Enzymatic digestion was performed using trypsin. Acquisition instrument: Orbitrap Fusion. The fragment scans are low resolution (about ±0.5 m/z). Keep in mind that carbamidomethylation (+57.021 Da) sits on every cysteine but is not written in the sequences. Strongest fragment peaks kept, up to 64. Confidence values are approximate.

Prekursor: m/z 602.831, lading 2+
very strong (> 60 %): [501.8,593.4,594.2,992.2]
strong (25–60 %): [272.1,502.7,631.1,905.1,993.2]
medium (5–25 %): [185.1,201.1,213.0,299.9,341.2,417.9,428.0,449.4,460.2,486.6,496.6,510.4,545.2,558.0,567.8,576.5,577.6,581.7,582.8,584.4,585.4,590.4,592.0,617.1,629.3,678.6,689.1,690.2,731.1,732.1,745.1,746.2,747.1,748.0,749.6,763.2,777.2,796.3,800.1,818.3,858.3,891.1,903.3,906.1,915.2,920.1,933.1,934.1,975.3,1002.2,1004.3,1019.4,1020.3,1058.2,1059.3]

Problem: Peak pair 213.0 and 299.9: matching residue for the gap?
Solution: Gap 86.9: serine (S), residue mass 87.0.

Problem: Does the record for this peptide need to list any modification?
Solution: No modifications to list.

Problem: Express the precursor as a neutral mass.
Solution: The m/z less the proton mass (1.00728), all multiplied by 2, is 1203.647 Da.

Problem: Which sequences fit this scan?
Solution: VLSSQNGTASLK [99%]

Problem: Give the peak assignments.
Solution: {"185.1": "a2", "213.0": "b2", "272.1": "a3", "299.9": "b3", "417.9": "y4", "496.6": "y10^2+", "593.4": "prec-18^2+", "629.3": "b6", "690.2": "y7", "800.1": "y8-18", "818.3": "y8", "858.3": "b9", "905.1": "y9", "906.1": "y9 isotope", "975.3": "y10-17", "992.2": "y10", "993.2": "y10 isotope", "1058.2": "b11", "1059.3": "b11 isotope"}

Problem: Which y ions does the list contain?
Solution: y4, y7, y8, y9 and y10.

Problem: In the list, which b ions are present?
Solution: b2, b3, b6, b9 and b11.